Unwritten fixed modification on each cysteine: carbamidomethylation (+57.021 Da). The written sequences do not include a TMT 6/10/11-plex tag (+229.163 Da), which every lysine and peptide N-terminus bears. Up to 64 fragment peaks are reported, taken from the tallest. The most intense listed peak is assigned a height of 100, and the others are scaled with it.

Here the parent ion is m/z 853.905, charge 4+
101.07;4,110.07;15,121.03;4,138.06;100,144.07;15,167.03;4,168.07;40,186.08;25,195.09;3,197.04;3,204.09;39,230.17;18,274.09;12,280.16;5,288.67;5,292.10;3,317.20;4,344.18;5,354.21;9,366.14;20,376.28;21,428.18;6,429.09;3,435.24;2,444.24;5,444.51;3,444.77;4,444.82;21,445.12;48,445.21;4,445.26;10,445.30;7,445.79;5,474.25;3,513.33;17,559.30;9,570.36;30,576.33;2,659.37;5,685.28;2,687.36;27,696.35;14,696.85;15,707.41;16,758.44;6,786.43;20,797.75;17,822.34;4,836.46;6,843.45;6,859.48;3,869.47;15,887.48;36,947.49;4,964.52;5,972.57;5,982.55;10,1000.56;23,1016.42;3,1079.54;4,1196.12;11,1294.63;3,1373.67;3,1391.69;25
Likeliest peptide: SQNQVTIPSQDQEHGHK and O-linked sugar of composition HexNAc2Hex2NeuAc1 (+1021.360 Da), position not fixed by the fragments [90%]
Neutral mass: 3411.591 Da
Annotated peaks: 101.07 [imm(Q)]; 110.07 [imm(H)]; 138.06 [HexNAc fragment oxonium]; 144.07 [HexNAc fragment oxonium]; 168.07 [HexNAc-2H2O oxonium]; 186.08 [HexNAc-H2O oxonium]; 195.09 [int. HG]; 204.09 [HexNAc oxonium]; 230.17 [tag ion]; 274.09 [NeuAc-H2O oxonium]; 292.10 [NeuAc oxonium]; 317.20 [b1]; 354.21 [y4++]; 366.14 [HexHexNAc oxonium]; 376.28 [y1]; 428.18 [int. PSQD]; 445.26 [b2]; 474.25 [y6-NH3++]; 513.33 [y2]; 559.30 [b3]; 570.36 [y3]; 659.37 [a4]; 685.28 [int. PSQDQE]; 687.36 [b4]; 696.35 [y10++]; 696.85 [y10++ 13C]; 707.41 [y4]; 758.44 [a5]; 786.43 [b5]; 797.75 [Y0+++]; 836.46 [y5]; 859.48 [a6]; 869.47 [b6-H2O]; 887.48 [b6]; 947.49 [y6-NH3]; 964.52 [y6]; 972.57 [a7]; 982.55 [b7-H2O]; 1000.56 [b7]; 1079.54 [y7]; 1196.12 [Y0++]; 1294.63 [y9]; 1373.67 [y10-H2O]; 1391.69 [y10]

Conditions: This one is from Homo sapiens. Experimental condition: material: seminal plasma. Protein cleavage by trypsin. Acquisition: HCD on LTQ Orbitrap Velos.